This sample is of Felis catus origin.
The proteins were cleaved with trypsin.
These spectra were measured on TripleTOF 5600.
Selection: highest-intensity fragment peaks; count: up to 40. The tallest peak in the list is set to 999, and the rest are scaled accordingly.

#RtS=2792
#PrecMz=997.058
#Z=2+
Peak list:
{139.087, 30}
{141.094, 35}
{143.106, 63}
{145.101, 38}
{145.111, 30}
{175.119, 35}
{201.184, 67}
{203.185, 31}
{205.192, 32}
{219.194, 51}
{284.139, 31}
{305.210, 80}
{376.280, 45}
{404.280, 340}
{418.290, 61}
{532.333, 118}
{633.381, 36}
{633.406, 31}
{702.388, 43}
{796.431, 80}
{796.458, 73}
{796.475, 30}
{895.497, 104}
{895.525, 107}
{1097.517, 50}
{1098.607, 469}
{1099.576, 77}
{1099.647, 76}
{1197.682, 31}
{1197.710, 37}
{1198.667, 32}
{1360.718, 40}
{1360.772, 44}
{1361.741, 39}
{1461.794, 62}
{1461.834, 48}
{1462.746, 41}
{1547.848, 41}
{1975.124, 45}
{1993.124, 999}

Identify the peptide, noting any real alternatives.
#1 [iTRAQ8plex]-VQTYVPWITQQIGR, 0.99

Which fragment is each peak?
175.119 [y_1], 702.388 [y_6], 1098.607 [y_9], 1197.682 [y_10], 1360.718 [y_11], 1461.794 [y_12], 404.280 [b_1], 532.333 [b_2], 633.381 [b_3], 796.458 [b_4], 895.525 [b_5], 376.280 [a_1], 1993.124 [p]